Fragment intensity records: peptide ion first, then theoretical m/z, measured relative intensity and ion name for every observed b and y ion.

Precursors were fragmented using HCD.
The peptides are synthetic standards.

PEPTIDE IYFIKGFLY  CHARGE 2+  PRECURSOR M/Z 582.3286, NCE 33
182.0812 (6201) "y(1)";
277.1547 (6498) "b(2)";
295.1652 (1100) "y(2)";
424.2231 (2800) "b(3)";
627.3501 (7299) "y(5)";
722.4236 (700) "b(6)";
740.4341 (3100) "y(6)";
869.4920 (4899) "b(7)";
887.5026 (9999) "y(7)";
982.5760 (1000) "b(8)";
1050.5659 (2700) "y(8)"

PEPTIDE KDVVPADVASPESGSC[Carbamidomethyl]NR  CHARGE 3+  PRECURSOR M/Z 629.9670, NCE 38
175.1190 (1200) "y(1)";
244.1292 (1899) "b(2)";
289.1619 (400) "y(2)";
343.1976 (1700) "b(3)";
363.1951 (400) "b(7)++";
412.7292 (100) "b(8)++";
442.2660 (4399) "b(4)";
449.1925 (700) "y(3)";
453.6903 (2700) "y(8)++";
536.2245 (1000) "y(4)";
539.3188 (100) "b(5)";
593.2460 (3300) "y(5)";
610.3559 (500) "b(6)";
680.2781 (9999) "y(6)";
725.3828 (9101) "b(7)";
809.3206 (5297) "y(7)";
824.4512 (3100) "b(8)";
895.4883 (900) "b(9)";
906.3734 (9501) "y(8)";
982.5204 (600) "b(10)";
993.4055 (2800) "y(9)";
1064.4425 (1200) "y(10)"

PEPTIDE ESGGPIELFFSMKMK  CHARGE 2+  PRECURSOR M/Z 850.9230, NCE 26
147.1128 (1400) "y(1)";
278.1533 (2800) "y(2)";
331.1248 (700) "b(4)";
406.2483 (1200) "y(3)";
428.1776 (800) "b(5)";
537.2888 (800) "y(4)";
541.2617 (1200) "b(6)";
624.3207 (4199) "y(5)";
670.3043 (800) "b(7)";
685.8642 (9999) "y(11)++";
714.3749 (5800) "y(12)++";
742.8856 (7499) "y(13)++";
771.3892 (5898) "y(6)";
783.3883 (1100) "b(8)";
786.4017 (5297) "y(14)++";
918.4576 (9501) "y(7)";
1031.5416 (8398) "y(8)";
1160.5842 (8798) "y(9)";
1273.6683 (900) "y(10)";
1370.7211 (3401) "y(11)"

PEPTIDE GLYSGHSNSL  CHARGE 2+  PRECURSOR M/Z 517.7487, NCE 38
110.0706 (9999) "imm. H";
132.1019 (6699) "y(1)";
171.1128 (5800) "b(2)";
219.1339 (3999) "y(2)";
334.1761 (600) "b(3)";
557.2678 (3999) "y(5)";
614.2892 (3300) "y(6)";
615.2885 (1700) "b(6)";
701.3213 (6601) "y(7)";
702.3206 (2400) "b(7)";
864.3846 (5297) "y(8)"

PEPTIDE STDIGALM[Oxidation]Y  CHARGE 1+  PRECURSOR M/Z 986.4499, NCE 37
182.0812 (319) "y(1)";
189.0870 (1595) "b(2)";
304.1139 (8935) "b(3)";
329.1166 (9999) "y(2)";
417.1980 (1170) "b(4)";
442.2006 (1595) "y(3)";
474.2195 (1595) "b(5)";
545.2566 (2340) "b(6)";
658.3406 (319) "b(7)"

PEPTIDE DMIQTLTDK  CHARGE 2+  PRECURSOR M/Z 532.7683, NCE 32
147.1128 (1200) "y(1)";
247.0747 (9999) "b(2)";
262.1397 (1500) "y(2)";
353.1925 (200) "y(6)++";
360.1588 (1100) "b(3)";
363.1874 (3300) "y(3)";
409.7346 (1500) "y(7)++";
476.2715 (1999) "y(4)";
488.2173 (100) "b(4)";
577.3192 (7299) "y(5)";
589.2650 (200) "b(5)";
705.3777 (9999) "y(6)";
818.4618 (9501) "y(7)"

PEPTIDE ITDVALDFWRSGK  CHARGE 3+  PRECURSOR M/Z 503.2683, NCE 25
215.1390 (1600) "b(2)";
291.1663 (100) "y(3)";
330.1660 (400) "b(3)";
390.7112 (300) "y(6)++";
447.2674 (200) "y(4)";
448.2247 (200) "y(7)++";
500.2715 (200) "b(5)";
504.7667 (600) "y(8)++";
540.2853 (2099) "y(9)++";
589.8195 (1700) "y(10)++";
633.3467 (400) "y(5)";
647.3329 (9599) "y(11)++";
697.8568 (9999) "y(12)++";
780.4152 (600) "y(6)";
895.4421 (1000) "y(7)";
1008.5261 (500) "y(8)";
1079.5632 (400) "y(9)"

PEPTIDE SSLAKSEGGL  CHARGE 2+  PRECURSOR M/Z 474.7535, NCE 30
132.1019 (5000) "y(1)";
175.0713 (3200) "b(2)";
189.1234 (1600) "y(2)";
246.1448 (700) "y(3)";
288.1554 (900) "b(3)";
359.1925 (900) "b(4)";
387.7214 (2800) "y(8)++";
409.2061 (1100) "b(9)++";
431.2375 (700) "y(9)++";
462.2195 (700) "y(5)";
574.3195 (400) "b(6)";
590.3144 (3501) "y(6)";
661.3515 (9999) "y(7)";
703.3621 (700) "b(7)";
760.3835 (600) "b(8)";
774.4356 (6201) "y(8)";
817.4050 (1500) "b(9)";
861.4677 (500) "y(9)"

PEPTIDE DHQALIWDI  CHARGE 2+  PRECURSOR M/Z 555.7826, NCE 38
132.1019 (3100) "y(1)";
247.1288 (2300) "y(2)";
253.0931 (4899) "b(2)";
381.1517 (5200) "b(3)";
433.2082 (200) "y(3)";
452.1888 (9999) "b(4)";
565.2729 (7699) "b(5)";
678.3569 (2199) "b(6)";
864.4363 (100) "b(7)"

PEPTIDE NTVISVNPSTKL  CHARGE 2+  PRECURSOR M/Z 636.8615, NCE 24
216.0979 (6401) "b(2)";
260.1969 (900) "y(2)";
315.1663 (7001) "b(3)";
361.2445 (400) "y(3)";
428.2504 (2400) "b(4)";
448.2766 (200) "y(4)";
479.7820 (300) "y(9)++";
515.2824 (600) "b(5)";
529.3162 (600) "y(10)++";
545.3293 (2700) "y(5)";
579.8401 (200) "y(11)++";
614.3508 (300) "b(6)";
659.3723 (2400) "y(6)";
728.3937 (300) "b(7)";
758.4407 (1500) "y(7)";
845.4727 (7499) "y(8)";
958.5568 (9999) "y(9)";
1013.5262 (100) "b(10)";
1057.6252 (3601) "y(10)"

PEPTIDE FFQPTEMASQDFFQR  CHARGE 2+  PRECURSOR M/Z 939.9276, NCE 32
175.1190 (1000) "y(1)";
295.1441 (3000) "b(2)";
303.1775 (700) "y(2)";
423.2027 (1600) "b(3)";
450.2459 (1000) "y(3)";
597.3143 (3200) "y(4)";
712.3413 (1100) "y(5)";
728.8299 (1000) "y(12)++";
840.3999 (1000) "y(6)";
927.4319 (3501) "y(7)";
998.4690 (3701) "y(8)";
1129.5095 (2800) "y(9)";
1258.5521 (1300) "y(10)";
1359.5997 (1300) "y(11)";
1456.6526 (9999) "y(12)";
1584.7111 (200) "y(13)"

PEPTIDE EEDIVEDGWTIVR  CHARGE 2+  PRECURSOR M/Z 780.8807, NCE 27
175.1190 (1000) "y(1)";
259.0925 (1200) "b(2)";
274.1874 (1200) "y(2)";
374.1194 (4399) "b(3)";
387.2714 (800) "y(3)";
487.2035 (2500) "b(4)";
488.3191 (1800) "y(4)";
537.7825 (200) "y(9)++";
586.2719 (900) "b(5)";
674.3984 (700) "y(5)";
715.3145 (200) "b(6)";
731.4199 (3300) "y(6)";
830.3414 (100) "b(7)";
846.4468 (4199) "y(7)";
975.4894 (9999) "y(8)";
1074.5579 (8798) "y(9)";
1187.6418 (900) "y(10)";
1302.6688 (1600) "y(11)"

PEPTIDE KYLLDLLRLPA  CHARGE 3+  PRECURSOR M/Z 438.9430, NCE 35
187.1077 (6601) "y(2)";
285.1921 (300) "y(5)++";
292.1656 (1000) "b(2)";
300.1918 (900) "y(3)";
317.1840 (100) "b(5)++";
341.7342 (400) "y(6)++";
405.2496 (3601) "b(3)";
456.2929 (6899) "y(4)";
508.3186 (5698) "b(8)++";
518.3337 (1800) "b(4)";
564.8606 (1200) "b(9)++";
569.3770 (9999) "y(5)";
633.3607 (3899) "b(5)";
682.4610 (1899) "y(6)";
746.4447 (700) "b(6)";
797.4880 (900) "y(7)";
859.5287 (100) "b(7)"